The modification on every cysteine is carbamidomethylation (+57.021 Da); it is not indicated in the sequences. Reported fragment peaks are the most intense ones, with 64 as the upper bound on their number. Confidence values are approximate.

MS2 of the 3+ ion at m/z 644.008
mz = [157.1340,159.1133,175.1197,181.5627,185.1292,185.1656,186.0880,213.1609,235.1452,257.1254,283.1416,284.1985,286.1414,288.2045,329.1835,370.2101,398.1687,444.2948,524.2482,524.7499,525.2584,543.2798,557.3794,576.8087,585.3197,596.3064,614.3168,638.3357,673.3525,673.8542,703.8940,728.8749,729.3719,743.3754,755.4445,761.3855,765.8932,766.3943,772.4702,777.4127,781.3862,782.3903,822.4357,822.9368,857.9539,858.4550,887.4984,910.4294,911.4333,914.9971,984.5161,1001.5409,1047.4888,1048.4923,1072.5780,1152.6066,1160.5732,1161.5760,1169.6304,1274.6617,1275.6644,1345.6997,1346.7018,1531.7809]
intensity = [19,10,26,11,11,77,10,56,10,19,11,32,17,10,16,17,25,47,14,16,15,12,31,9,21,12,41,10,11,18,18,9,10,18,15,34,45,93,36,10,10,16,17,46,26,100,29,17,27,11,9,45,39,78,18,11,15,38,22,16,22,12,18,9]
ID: DK[Acetyl]SK[Acetyl]AFPANDQSLGVLR
Conf.: 90%
Modifications: acetylation on K2 and acetylation on K4
Chemical formula: C84H136N24O28
Monoisotopic mass: 1928.9956 Da
Share of listed intensity explained: 36%
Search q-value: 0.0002
What each peak is: 175.1197 is y1, 283.1416 is int. PAN, 286.1414 is b2, 288.2045 is y2, 329.1835 is int. SK[Acetyl]A, 398.1687 is int. PAND, 444.2948 is y4, 543.2798 is b4, 557.3794 is y5, 576.8087 is y11-NH3++, 585.3197 is y11++, 596.3064 is b5-H2O, 614.3168 is b5, 638.3357 is p-NH3+++, 743.3754 is b6-H2O, 755.4445 is y7-NH3, 761.3855 is b6, 772.4702 is y7, 822.9368 is y15++, 887.4984 is y8, 984.5161 is y9-NH3, 1001.5409 is y9, 1072.5780 is y10, 1152.6066 is y11-NH3, 1169.6304 is y11

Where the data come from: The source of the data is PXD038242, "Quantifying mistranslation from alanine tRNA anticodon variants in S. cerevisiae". Taxonomy: Saccharomyces cerevisiae. The sample: material: cells; medium: medium lacking leucine and uracil. The proteins underwent trypsin digestion. Precursors were fragmented using HCD; instrument: Orbitrap Eclipse.